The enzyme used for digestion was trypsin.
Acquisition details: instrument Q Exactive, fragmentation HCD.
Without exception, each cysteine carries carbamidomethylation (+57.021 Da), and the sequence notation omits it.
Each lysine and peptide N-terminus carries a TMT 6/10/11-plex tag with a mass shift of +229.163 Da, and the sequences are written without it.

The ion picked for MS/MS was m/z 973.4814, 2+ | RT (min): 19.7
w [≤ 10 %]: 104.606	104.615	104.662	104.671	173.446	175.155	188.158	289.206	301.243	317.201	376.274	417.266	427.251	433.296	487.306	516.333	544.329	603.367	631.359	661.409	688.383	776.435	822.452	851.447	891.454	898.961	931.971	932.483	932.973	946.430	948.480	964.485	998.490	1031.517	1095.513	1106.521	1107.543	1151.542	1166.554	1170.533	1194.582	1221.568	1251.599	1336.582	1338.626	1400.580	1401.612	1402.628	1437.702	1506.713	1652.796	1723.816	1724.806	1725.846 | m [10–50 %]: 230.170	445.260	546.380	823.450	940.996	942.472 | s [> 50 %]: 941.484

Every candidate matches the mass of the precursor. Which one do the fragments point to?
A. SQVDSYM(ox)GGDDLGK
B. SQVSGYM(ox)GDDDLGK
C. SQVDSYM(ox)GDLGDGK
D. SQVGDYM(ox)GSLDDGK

SQVSGYM(ox)GDDDLGK, listed as B. Number of matched b and y ions: 11 for A, 18 for B, 6 for C and 8 for D.

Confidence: 0.99
Fragment ions: 376.274: y1, 433.296: y2, 546.380: y3, 661.409: y4, 776.435: y5, 891.454: y6, 948.480: y7, 1095.513: y8, 1402.628: y11, 317.201: b1, 445.260: b2, 544.329: b3, 631.359: b4, 688.383: b5, 851.447: b6, 998.490: b7, 1170.533: b9, 1400.580: b11, 1031.517: y8-CH4SO, 1194.582: y9-CH4SO, 1251.599: y10-CH4SO, 1338.626: y11-CH4SO, 1437.702: y12-CH4SO, 427.251: b2-H2O, 1336.582: b11-CH4SO, 289.206: a1, 417.266: a2, 516.333: a3, 603.367: a4, 823.450: a6, 941.484: parent-CH4SO²⁺, 964.485: parent-H2O²⁺, 230.170: cleaved tag